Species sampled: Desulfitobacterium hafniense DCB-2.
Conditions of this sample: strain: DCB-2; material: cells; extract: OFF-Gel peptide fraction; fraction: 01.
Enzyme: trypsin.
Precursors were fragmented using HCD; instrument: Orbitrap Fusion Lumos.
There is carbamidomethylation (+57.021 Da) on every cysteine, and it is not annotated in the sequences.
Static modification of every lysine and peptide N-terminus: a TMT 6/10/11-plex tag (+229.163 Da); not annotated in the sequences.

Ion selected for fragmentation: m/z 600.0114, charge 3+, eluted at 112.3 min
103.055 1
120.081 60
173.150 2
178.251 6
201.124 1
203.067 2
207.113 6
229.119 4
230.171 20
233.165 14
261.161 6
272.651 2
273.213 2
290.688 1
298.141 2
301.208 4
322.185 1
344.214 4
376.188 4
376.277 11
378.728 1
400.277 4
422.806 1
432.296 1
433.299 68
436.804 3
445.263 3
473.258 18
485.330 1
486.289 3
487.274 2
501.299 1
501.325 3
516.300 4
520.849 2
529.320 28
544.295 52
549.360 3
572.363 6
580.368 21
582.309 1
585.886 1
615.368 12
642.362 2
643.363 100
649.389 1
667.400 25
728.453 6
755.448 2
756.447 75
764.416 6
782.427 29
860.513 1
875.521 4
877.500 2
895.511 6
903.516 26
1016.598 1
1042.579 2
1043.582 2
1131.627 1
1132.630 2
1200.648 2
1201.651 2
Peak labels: y1 376.28, y2 433.30, y3 580.37, y3 2+ 290.69, y4 667.40, y5 782.43, y6 895.51, y7 1042.58, b1 344.21, b2 473.26, b3 544.30, b4 643.36, b5 756.45, b6 903.52, b7 1016.60, b8 1131.63, y4-H2O 649.39, y5-H2O 764.42, y6-H2O 877.50, b9-H2O 1200.65, a2 445.26, a3 516.30, a4 615.37, a5 728.45, a6 875.52, internal ID-CO 201.12, internal DS 203.07, internal ID 229.12, internal IF-CO 233.17, internal IF 261.16, internal FID 376.19, F immonium 120.08, intact tag 230.17, y7 iso1 1043.58, b8 iso1 1132.63, b9-H2O iso1 1201.65
Proposed peptide: NEAVIFIDSFGK [99%]
Formula: C78[13C]8H134N16[15N]2O23
Theoretical neutral mass: 1797.0078 Da
Precursor error: +2.5 ppm
Explained intensity: 86%
Cleavages seen: 11 of 11
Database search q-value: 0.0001
Protein: Sigma54 specific transcriptional regulator, Fis family (Dhaf_0306, B8G0V4)
Protein's organism: Desulfitobacterium hafniense
Precursor neutral mass: 1797.012 Da
Residues the ladder does not order: none